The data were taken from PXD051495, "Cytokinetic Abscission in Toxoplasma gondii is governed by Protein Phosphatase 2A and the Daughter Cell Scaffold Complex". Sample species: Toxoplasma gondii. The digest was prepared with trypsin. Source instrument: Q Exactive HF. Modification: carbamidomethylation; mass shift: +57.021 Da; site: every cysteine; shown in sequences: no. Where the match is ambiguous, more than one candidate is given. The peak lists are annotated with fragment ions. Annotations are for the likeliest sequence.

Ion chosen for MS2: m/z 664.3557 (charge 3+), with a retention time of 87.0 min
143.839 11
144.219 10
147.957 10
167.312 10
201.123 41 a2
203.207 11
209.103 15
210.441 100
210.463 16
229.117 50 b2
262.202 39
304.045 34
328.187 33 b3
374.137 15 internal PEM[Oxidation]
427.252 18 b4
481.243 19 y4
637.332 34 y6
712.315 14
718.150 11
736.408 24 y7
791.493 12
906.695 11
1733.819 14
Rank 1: DLVVVPEM[Oxidation]IGSVVGVYNGK
Posterior probability: 90%
Modifications: oxidation on M8
Monoisotopic mass: 1990.0445 Da
Precursor error: +0.4 ppm
Share of listed intensity explained: 42%
Cleavages seen: 6 of 18
Source protein: Ribosomal protein RPS15 (TGRH88_024580, A0A7J6K8A0)
Residues: 87-105
Protein's organism: Toxoplasma gondii